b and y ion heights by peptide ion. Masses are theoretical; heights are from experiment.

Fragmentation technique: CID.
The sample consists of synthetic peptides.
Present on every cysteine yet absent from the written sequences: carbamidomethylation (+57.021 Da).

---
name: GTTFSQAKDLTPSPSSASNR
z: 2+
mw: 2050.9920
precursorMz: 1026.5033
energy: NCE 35
msms:
- {mz: 289.162, intensity: 1, assignment: "y2"}
- {mz: 376.194, intensity: 17, assignment: "y3"}
- {mz: 407.193, intensity: 7, assignment: "b4"}
- {mz: 447.231, intensity: 23, assignment: "y4"}
- {mz: 494.225, intensity: 11, assignment: "b5"}
- {mz: 502.244, intensity: 3, assignment: "y10²⁺"}
- {mz: 525.267, intensity: 5, assignment: "b10²⁺"}
- {mz: 534.263, intensity: 23, assignment: "y5"}
- {mz: 616.299, intensity: 4, assignment: "y12²⁺"}
- {mz: 621.295, intensity: 18, assignment: "y6"}
- {mz: 622.283, intensity: 30, assignment: "b6"}
- {mz: 624.317, intensity: 4, assignment: "b12²⁺"}
- {mz: 680.347, intensity: 10, assignment: "y13²⁺"}
- {mz: 693.320, intensity: 50, assignment: "b7"}
- {mz: 716.359, intensity: 19, assignment: "b14²⁺"}
- {mz: 718.348, intensity: 177, assignment: "y7"}
- {mz: 803.391, intensity: 10, assignment: "b16²⁺"}
- {mz: 805.380, intensity: 102, assignment: "y8"}
- {mz: 821.415, intensity: 29, assignment: "b8"}
- {mz: 823.411, intensity: 69, assignment: "y16²⁺"}
- {mz: 882.426, intensity: 7, assignment: "b18²⁺"}
- {mz: 896.945, intensity: 59, assignment: "y17²⁺"}
- {mz: 902.433, intensity: 999, assignment: "y9"}
- {mz: 936.442, intensity: 197, assignment: "b9"}
- {mz: 939.447, intensity: 16, assignment: "b19²⁺"}
- {mz: 947.469, intensity: 56, assignment: "y18²⁺"}
- {mz: 1003.480, intensity: 384, assignment: "y10"}
- {mz: 1049.526, intensity: 115, assignment: "b10"}
- {mz: 1116.564, intensity: 268, assignment: "y11"}
- {mz: 1150.574, intensity: 265, assignment: "b11"}
- {mz: 1231.591, intensity: 327, assignment: "y12"}
- {mz: 1247.627, intensity: 11, assignment: "b12"}
- {mz: 1334.659, intensity: 44, assignment: "b13"}
- {mz: 1359.686, intensity: 143, assignment: "y13"}
- {mz: 1430.723, intensity: 91, assignment: "y14"}
- {mz: 1431.711, intensity: 124, assignment: "b14"}
- {mz: 1518.743, intensity: 6, assignment: "b15"}
- {mz: 1558.782, intensity: 13, assignment: "y15"}
- {mz: 1605.776, intensity: 5, assignment: "b16"}
- {mz: 1645.814, intensity: 21, assignment: "y16"}
- {mz: 1676.813, intensity: 12, assignment: "b17"}
- {mz: 1763.845, intensity: 4, assignment: "b18"}
- {mz: 1792.882, intensity: 2, assignment: "y17"}
- {mz: 1877.888, intensity: 14, assignment: "b19"}
- {mz: 1893.930, intensity: 1, assignment: "y18"}
- {mz: 1994.978, intensity: 1, assignment: "y19"}

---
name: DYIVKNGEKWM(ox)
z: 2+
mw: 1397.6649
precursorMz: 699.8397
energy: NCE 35
msms:
- {mz: 279.098, intensity: 522, assignment: "b2"}
- {mz: 310.176, intensity: 22, assignment: "b5²⁺"}
- {mz: 352.133, intensity: 230, assignment: "y2"}
- {mz: 367.198, intensity: 8, assignment: "b6²⁺"}
- {mz: 392.182, intensity: 642, assignment: "b3"}
- {mz: 454.718, intensity: 141, assignment: "y7²⁺"}
- {mz: 460.230, intensity: 38, assignment: "b8²⁺"}
- {mz: 480.228, intensity: 181, assignment: "y3"}
- {mz: 491.250, intensity: 205, assignment: "b4"}
- {mz: 504.253, intensity: 306, assignment: "y8²⁺"}
- {mz: 524.277, intensity: 30, assignment: "b9²⁺"}
- {mz: 560.795, intensity: 467, assignment: "y9²⁺"}
- {mz: 609.270, intensity: 184, assignment: "y4"}
- {mz: 617.317, intensity: 407, assignment: "b10²⁺"}
- {mz: 619.345, intensity: 60, assignment: "b5"}
- {mz: 642.326, intensity: 999, assignment: "y10²⁺"}
- {mz: 666.292, intensity: 421, assignment: "y5"}
- {mz: 733.388, intensity: 127, assignment: "b6"}
- {mz: 780.334, intensity: 939, assignment: "y6"}
- {mz: 790.409, intensity: 41, assignment: "b7"}
- {mz: 908.429, intensity: 792, assignment: "y7"}
- {mz: 919.452, intensity: 179, assignment: "b8"}
- {mz: 1007.498, intensity: 576, assignment: "y8"}
- {mz: 1047.547, intensity: 290, assignment: "b9"}
- {mz: 1120.582, intensity: 75, assignment: "y9"}
- {mz: 1233.626, intensity: 96, assignment: "b10"}
- {mz: 1283.645, intensity: 1, assignment: "y10"}

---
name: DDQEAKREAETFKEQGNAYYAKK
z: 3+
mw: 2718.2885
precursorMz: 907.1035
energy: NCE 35
msms:
- {mz: 275.208, intensity: 24, assignment: "y2"}
- {mz: 346.245, intensity: 48, assignment: "y3"}
- {mz: 359.120, intensity: 16, assignment: "b3"}
- {mz: 372.208, intensity: 3, assignment: "y6²⁺"}
- {mz: 422.201, intensity: 3, assignment: "b7²⁺"}
- {mz: 429.229, intensity: 1, assignment: "y7²⁺"}
- {mz: 457.740, intensity: 7, assignment: "y8²⁺"}
- {mz: 488.162, intensity: 56, assignment: "b4"}
- {mz: 509.308, intensity: 80, assignment: "y4"}
- {mz: 522.241, intensity: 32, assignment: "b9²⁺"}
- {mz: 559.199, intensity: 36, assignment: "b5"}
- {mz: 586.763, intensity: 71, assignment: "b10²⁺"}
- {mz: 637.286, intensity: 69, assignment: "b11²⁺"}
- {mz: 650.338, intensity: 125, assignment: "y11²⁺"}
- {mz: 672.372, intensity: 101, assignment: "y5"}
- {mz: 687.294, intensity: 35, assignment: "b6"}
- {mz: 710.821, intensity: 120, assignment: "b12²⁺"}
- {mz: 723.872, intensity: 94, assignment: "y12²⁺"}
- {mz: 743.409, intensity: 87, assignment: "y6"}
- {mz: 774.868, intensity: 540, assignment: "b13²⁺"}
- {mz: 838.918, intensity: 21, assignment: "y14²⁺"}
- {mz: 839.389, intensity: 305, assignment: "b14²⁺"}
- {mz: 843.396, intensity: 76, assignment: "b7"}
- {mz: 857.452, intensity: 96, assignment: "y7"}
- {mz: 874.436, intensity: 147, assignment: "y15²⁺"}
- {mz: 914.473, intensity: 141, assignment: "y8"}
- {mz: 931.929, intensity: 65, assignment: "b16²⁺"}
- {mz: 938.957, intensity: 31, assignment: "y16²⁺"}
- {mz: 972.438, intensity: 73, assignment: "b8"}
- {mz: 988.951, intensity: 119, assignment: "b17²⁺"}
- {mz: 1017.008, intensity: 78, assignment: "y17²⁺"}
- {mz: 1024.469, intensity: 169, assignment: "b18²⁺"}
- {mz: 1042.532, intensity: 219, assignment: "y9"}
- {mz: 1043.475, intensity: 164, assignment: "b9"}
- {mz: 1081.055, intensity: 57, assignment: "y18²⁺"}
- {mz: 1106.001, intensity: 353, assignment: "b19²⁺"}
- {mz: 1116.574, intensity: 119, assignment: "y19²⁺"}
- {mz: 1171.574, intensity: 514, assignment: "y10"}
- {mz: 1172.518, intensity: 528, assignment: "b10"}
- {mz: 1187.533, intensity: 486, assignment: "b20²⁺"}
- {mz: 1223.051, intensity: 999, assignment: "b21²⁺"}
- {mz: 1245.125, intensity: 5, assignment: "y21²⁺"}
- {mz: 1273.566, intensity: 71, assignment: "b11"}
- {mz: 1287.099, intensity: 554, assignment: "b22²⁺"}
- {mz: 1299.669, intensity: 113, assignment: "y11"}
- {mz: 1302.638, intensity: 5, assignment: "y22²⁺"}
- {mz: 1420.634, intensity: 114, assignment: "b12"}
- {mz: 1446.738, intensity: 28, assignment: "y12"}
- {mz: 1547.785, intensity: 15, assignment: "y13"}
- {mz: 1548.729, intensity: 36, assignment: "b13"}
- {mz: 1676.828, intensity: 2, assignment: "y14"}
- {mz: 1677.771, intensity: 23, assignment: "b14"}
- {mz: 1805.830, intensity: 3, assignment: "b15"}
- {mz: 1862.852, intensity: 2, assignment: "b16"}
- {mz: 1976.894, intensity: 3, assignment: "b17"}

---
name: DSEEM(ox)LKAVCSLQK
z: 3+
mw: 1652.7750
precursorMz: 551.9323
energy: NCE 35
msms:
- {mz: 203.066, intensity: 52, assignment: "b2"}
- {mz: 238.147, intensity: 6, assignment: "y4²⁺"}
- {mz: 275.171, intensity: 30, assignment: "y2"}
- {mz: 318.163, intensity: 34, assignment: "y5²⁺"}
- {mz: 332.109, intensity: 25, assignment: "b3"}
- {mz: 367.697, intensity: 70, assignment: "y6²⁺"}
- {mz: 388.255, intensity: 30, assignment: "y3"}
- {mz: 403.215, intensity: 83, assignment: "y7²⁺"}
- {mz: 425.187, intensity: 78, assignment: "b7²⁺"}
- {mz: 460.705, intensity: 95, assignment: "b8²⁺"}
- {mz: 461.151, intensity: 72, assignment: "b4"}
- {mz: 467.263, intensity: 175, assignment: "y8²⁺"}
- {mz: 475.287, intensity: 68, assignment: "y4"}
- {mz: 510.239, intensity: 112, assignment: "b9²⁺"}
- {mz: 523.805, intensity: 270, assignment: "y9²⁺"}
- {mz: 590.255, intensity: 51, assignment: "b10²⁺"}
- {mz: 597.323, intensity: 142, assignment: "y10²⁺"}
- {mz: 608.187, intensity: 27, assignment: "b5"}
- {mz: 633.771, intensity: 50, assignment: "b11²⁺"}
- {mz: 635.318, intensity: 369, assignment: "y5"}
- {mz: 661.844, intensity: 485, assignment: "y11²⁺"}
- {mz: 690.313, intensity: 78, assignment: "b12²⁺"}
- {mz: 721.271, intensity: 60, assignment: "b6"}
- {mz: 726.365, intensity: 999, assignment: "y12²⁺"}
- {mz: 734.387, intensity: 157, assignment: "y6"}
- {mz: 754.342, intensity: 72, assignment: "b13²⁺"}
- {mz: 769.881, intensity: 35, assignment: "y13²⁺"}
- {mz: 805.424, intensity: 154, assignment: "y7"}
- {mz: 849.366, intensity: 20, assignment: "b7"}
- {mz: 920.403, intensity: 74, assignment: "b8"}
- {mz: 933.519, intensity: 9, assignment: "y8"}
- {mz: 1019.471, intensity: 21, assignment: "b9"}
- {mz: 1179.502, intensity: 1, assignment: "b10"}
- {mz: 1379.618, intensity: 2, assignment: "b12"}

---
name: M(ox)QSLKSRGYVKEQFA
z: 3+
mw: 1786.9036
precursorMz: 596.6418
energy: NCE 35
msms:
- {mz: 237.123, intensity: 77, assignment: "y2"}
- {mz: 276.101, intensity: 77, assignment: "b2"}
- {mz: 346.176, intensity: 6, assignment: "b6²⁺"}
- {mz: 361.198, intensity: 11, assignment: "y6²⁺"}
- {mz: 363.133, intensity: 44, assignment: "b3"}
- {mz: 365.182, intensity: 20, assignment: "y3"}
- {mz: 424.226, intensity: 55, assignment: "b7²⁺"}
- {mz: 452.737, intensity: 43, assignment: "b8²⁺"}
- {mz: 471.240, intensity: 52, assignment: "y8²⁺"}
- {mz: 476.217, intensity: 49, assignment: "b4"}
- {mz: 494.225, intensity: 66, assignment: "y4"}
- {mz: 534.269, intensity: 155, assignment: "b9²⁺"}
- {mz: 549.291, intensity: 159, assignment: "y9²⁺"}
- {mz: 583.803, intensity: 133, assignment: "b10²⁺"}
- {mz: 604.312, intensity: 21, assignment: "b5"}
- {mz: 622.320, intensity: 75, assignment: "y5"}
- {mz: 647.850, intensity: 162, assignment: "b11²⁺"}
- {mz: 656.854, intensity: 260, assignment: "y11²⁺"}
- {mz: 691.344, intensity: 40, assignment: "b6"}
- {mz: 712.372, intensity: 197, assignment: "b12²⁺"}
- {mz: 713.396, intensity: 283, assignment: "y12²⁺"}
- {mz: 721.388, intensity: 138, assignment: "y6"}
- {mz: 756.912, intensity: 999, assignment: "y13²⁺"}
- {mz: 776.401, intensity: 376, assignment: "b13²⁺"}
- {mz: 820.941, intensity: 40, assignment: "y14²⁺"}
- {mz: 847.445, intensity: 11, assignment: "b7"}
- {mz: 849.935, intensity: 37, assignment: "b14²⁺"}
- {mz: 884.451, intensity: 8, assignment: "y7"}
- {mz: 904.467, intensity: 22, assignment: "b8"}
- {mz: 941.473, intensity: 40, assignment: "y8"}
- {mz: 1067.530, intensity: 5, assignment: "b9"}
- {mz: 1097.574, intensity: 1, assignment: "y9"}
- {mz: 1166.599, intensity: 5, assignment: "b10"}
- {mz: 1184.606, intensity: 2, assignment: "y10"}

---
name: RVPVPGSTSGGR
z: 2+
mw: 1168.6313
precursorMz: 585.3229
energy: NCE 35
msms:
- {mz: 175.119, intensity: 33, assignment: "y1"}
- {mz: 232.140, intensity: 13, assignment: "y2"}
- {mz: 256.177, intensity: 128, assignment: "b2"}
- {mz: 289.162, intensity: 29, assignment: "y3"}
- {mz: 311.151, intensity: 5, assignment: "y7²⁺"}
- {mz: 347.206, intensity: 12, assignment: "b7²⁺"}
- {mz: 353.230, intensity: 28, assignment: "b3"}
- {mz: 359.678, intensity: 130, assignment: "y8²⁺"}
- {mz: 376.194, intensity: 62, assignment: "y4"}
- {mz: 397.730, intensity: 16, assignment: "b8²⁺"}
- {mz: 409.212, intensity: 15, assignment: "y9²⁺"}
- {mz: 441.246, intensity: 10, assignment: "b9²⁺"}
- {mz: 452.298, intensity: 551, assignment: "b4"}
- {mz: 457.738, intensity: 39, assignment: "y10²⁺"}
- {mz: 477.242, intensity: 41, assignment: "y5"}
- {mz: 498.267, intensity: 18, assignment: "b11²⁺"}
- {mz: 507.272, intensity: 49, assignment: "y11²⁺"}
- {mz: 549.351, intensity: 80, assignment: "b5"}
- {mz: 564.274, intensity: 194, assignment: "y6"}
- {mz: 606.372, intensity: 51, assignment: "b6"}
- {mz: 621.295, intensity: 56, assignment: "y7"}
- {mz: 693.404, intensity: 65, assignment: "b7"}
- {mz: 718.348, intensity: 436, assignment: "y8"}
- {mz: 794.452, intensity: 85, assignment: "b8"}
- {mz: 817.416, intensity: 43, assignment: "y9"}
- {mz: 881.484, intensity: 94, assignment: "b9"}
- {mz: 914.469, intensity: 999, assignment: "y10"}
- {mz: 938.505, intensity: 53, assignment: "b10"}
- {mz: 995.527, intensity: 166, assignment: "b11"}
- {mz: 1013.537, intensity: 471, assignment: "y11"}

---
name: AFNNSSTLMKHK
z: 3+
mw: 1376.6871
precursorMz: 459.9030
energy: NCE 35
msms:
- {mz: 147.113, intensity: 18, assignment: "y1"}
- {mz: 219.113, intensity: 91, assignment: "b2"}
- {mz: 272.157, intensity: 5, assignment: "y4²⁺"}
- {mz: 284.172, intensity: 21, assignment: "y2"}
- {mz: 328.699, intensity: 8, assignment: "y5²⁺"}
- {mz: 333.156, intensity: 10, assignment: "b3"}
- {mz: 422.739, intensity: 18, assignment: "y7²⁺"}
- {mz: 447.199, intensity: 46, assignment: "b4"}
- {mz: 466.255, intensity: 31, assignment: "y8²⁺"}
- {mz: 523.277, intensity: 72, assignment: "y9²⁺"}
- {mz: 534.231, intensity: 5, assignment: "b5"}
- {mz: 543.307, intensity: 6, assignment: "y4"}
- {mz: 580.298, intensity: 999, assignment: "y10²⁺"}
- {mz: 616.298, intensity: 24, assignment: "b11²⁺"}
- {mz: 621.263, intensity: 6, assignment: "b6"}
- {mz: 653.832, intensity: 82, assignment: "y11²⁺"}
- {mz: 656.391, intensity: 18, assignment: "y5"}
- {mz: 722.310, intensity: 1, assignment: "b7"}
- {mz: 757.439, intensity: 3, assignment: "y6"}
- {mz: 835.394, intensity: 1, assignment: "b8"}
- {mz: 844.471, intensity: 1, assignment: "y7"}
- {mz: 966.435, intensity: 3, assignment: "b9"}
- {mz: 1094.530, intensity: 2, assignment: "b10"}

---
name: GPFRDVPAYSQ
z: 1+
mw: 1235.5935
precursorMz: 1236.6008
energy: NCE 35
msms:
- {mz: 397.172, intensity: 31, assignment: "y3"}
- {mz: 458.251, intensity: 171, assignment: "b4"}
- {mz: 468.209, intensity: 7, assignment: "y4"}
- {mz: 565.262, intensity: 416, assignment: "y5"}
- {mz: 573.278, intensity: 903, assignment: "b5"}
- {mz: 664.330, intensity: 50, assignment: "y6"}
- {mz: 672.346, intensity: 329, assignment: "b6"}
- {mz: 769.399, intensity: 16, assignment: "b7"}
- {mz: 779.357, intensity: 22, assignment: "y7"}
- {mz: 840.436, intensity: 128, assignment: "b8"}
- {mz: 935.458, intensity: 339, assignment: "y8"}
- {mz: 1003.500, intensity: 253, assignment: "b9"}
- {mz: 1082.526, intensity: 372, assignment: "y9"}
- {mz: 1090.532, intensity: 999, assignment: "b10"}
- {mz: 1179.579, intensity: 105, assignment: "y10"}

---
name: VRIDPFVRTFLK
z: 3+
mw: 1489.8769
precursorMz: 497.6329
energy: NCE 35
msms:
- {mz: 147.113, intensity: 19, assignment: "y1"}
- {mz: 185.134, intensity: 1, assignment: "b3²⁺"}
- {mz: 204.136, intensity: 1, assignment: "y3²⁺"}
- {mz: 242.648, intensity: 17, assignment: "b4²⁺"}
- {mz: 256.177, intensity: 7, assignment: "b2"}
- {mz: 260.197, intensity: 17, assignment: "y2"}
- {mz: 291.174, intensity: 1, assignment: "b5²⁺"}
- {mz: 332.711, intensity: 2, assignment: "y5²⁺"}
- {mz: 364.708, intensity: 3, assignment: "b6²⁺"}
- {mz: 369.261, intensity: 12, assignment: "b3"}
- {mz: 382.245, intensity: 8, assignment: "y6²⁺"}
- {mz: 407.265, intensity: 13, assignment: "y3"}
- {mz: 414.242, intensity: 8, assignment: "b7²⁺"}
- {mz: 455.779, intensity: 32, assignment: "y7²⁺"}
- {mz: 484.288, intensity: 999, assignment: "b4"}
- {mz: 504.305, intensity: 479, assignment: "y8²⁺"}
- {mz: 508.313, intensity: 4, assignment: "y4"}
- {mz: 542.817, intensity: 11, assignment: "b9²⁺"}
- {mz: 561.819, intensity: 1, assignment: "y9²⁺"}
- {mz: 581.341, intensity: 11, assignment: "b5"}
- {mz: 616.351, intensity: 117, assignment: "b10²⁺"}
- {mz: 618.361, intensity: 18, assignment: "y10²⁺"}
- {mz: 664.414, intensity: 33, assignment: "y5"}
- {mz: 672.893, intensity: 460, assignment: "b11²⁺"}
- {mz: 696.411, intensity: 1, assignment: "y11²⁺"}
- {mz: 728.409, intensity: 8, assignment: "b6"}
- {mz: 763.482, intensity: 69, assignment: "y6"}
- {mz: 827.477, intensity: 1, assignment: "b7"}
- {mz: 910.551, intensity: 24, assignment: "y7"}

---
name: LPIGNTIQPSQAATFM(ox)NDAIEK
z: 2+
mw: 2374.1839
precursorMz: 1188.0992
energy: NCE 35
msms:
- {mz: 381.250, intensity: 6, assignment: "b4"}
- {mz: 389.239, intensity: 10, assignment: "y3"}
- {mz: 460.277, intensity: 38, assignment: "y4"}
- {mz: 495.293, intensity: 22, assignment: "b5"}
- {mz: 575.304, intensity: 21, assignment: "y5"}
- {mz: 596.340, intensity: 50, assignment: "b6"}
- {mz: 677.819, intensity: 7, assignment: "y12²⁺"}
- {mz: 689.346, intensity: 49, assignment: "y6"}
- {mz: 709.424, intensity: 46, assignment: "b7"}
- {mz: 769.861, intensity: 16, assignment: "y14²⁺"}
- {mz: 836.382, intensity: 61, assignment: "y7"}
- {mz: 837.483, intensity: 218, assignment: "b8"}
- {mz: 890.433, intensity: 4, assignment: "y16²⁺"}
- {mz: 934.536, intensity: 10, assignment: "b9"}
- {mz: 940.957, intensity: 16, assignment: "y17²⁺"}
- {mz: 983.450, intensity: 99, assignment: "y8"}
- {mz: 997.978, intensity: 7, assignment: "y18²⁺"}
- {mz: 1021.568, intensity: 28, assignment: "b10"}
- {mz: 1026.489, intensity: 37, assignment: "y19²⁺"}
- {mz: 1084.498, intensity: 147, assignment: "y9"}
- {mz: 1131.557, intensity: 99, assignment: "y21²⁺"}
- {mz: 1149.626, intensity: 55, assignment: "b11"}
- {mz: 1220.663, intensity: 52, assignment: "b12"}
- {mz: 1226.572, intensity: 98, assignment: "y11"}
- {mz: 1291.700, intensity: 87, assignment: "b13"}
- {mz: 1354.631, intensity: 37, assignment: "y12"}
- {mz: 1392.748, intensity: 64, assignment: "b14"}
- {mz: 1441.663, intensity: 32, assignment: "y13"}
- {mz: 1538.716, intensity: 999, assignment: "y14"}
- {mz: 1539.817, intensity: 278, assignment: "b15"}
- {mz: 1666.774, intensity: 158, assignment: "y15"}
- {mz: 1686.852, intensity: 26, assignment: "b16"}
- {mz: 1779.858, intensity: 71, assignment: "y16"}
- {mz: 1800.895, intensity: 9, assignment: "b17"}
- {mz: 1880.906, intensity: 33, assignment: "y17"}
- {mz: 1915.922, intensity: 47, assignment: "b18"}
- {mz: 1986.959, intensity: 14, assignment: "b19"}
- {mz: 1994.949, intensity: 6, assignment: "y18"}

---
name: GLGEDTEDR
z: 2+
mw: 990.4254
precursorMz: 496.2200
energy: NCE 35
msms:
- {mz: 171.113, intensity: 159, assignment: "b2"}
- {mz: 175.119, intensity: 34, assignment: "y1"}
- {mz: 228.134, intensity: 53, assignment: "b3"}
- {mz: 260.622, intensity: 10, assignment: "y4²⁺"}
- {mz: 290.146, intensity: 60, assignment: "y2"}
- {mz: 318.135, intensity: 15, assignment: "y5²⁺"}
- {mz: 357.177, intensity: 132, assignment: "b4"}
- {mz: 382.656, intensity: 13, assignment: "y6²⁺"}
- {mz: 411.167, intensity: 146, assignment: "y7²⁺"}
- {mz: 419.188, intensity: 82, assignment: "y3"}
- {mz: 467.709, intensity: 38, assignment: "y8²⁺"}
- {mz: 472.204, intensity: 100, assignment: "b5"}
- {mz: 520.236, intensity: 177, assignment: "y4"}
- {mz: 573.251, intensity: 45, assignment: "b6"}
- {mz: 635.263, intensity: 500, assignment: "y5"}
- {mz: 702.294, intensity: 34, assignment: "b7"}
- {mz: 764.306, intensity: 105, assignment: "y6"}
- {mz: 817.321, intensity: 34, assignment: "b8"}
- {mz: 821.327, intensity: 999, assignment: "y7"}
- {mz: 934.411, intensity: 1, assignment: "y8"}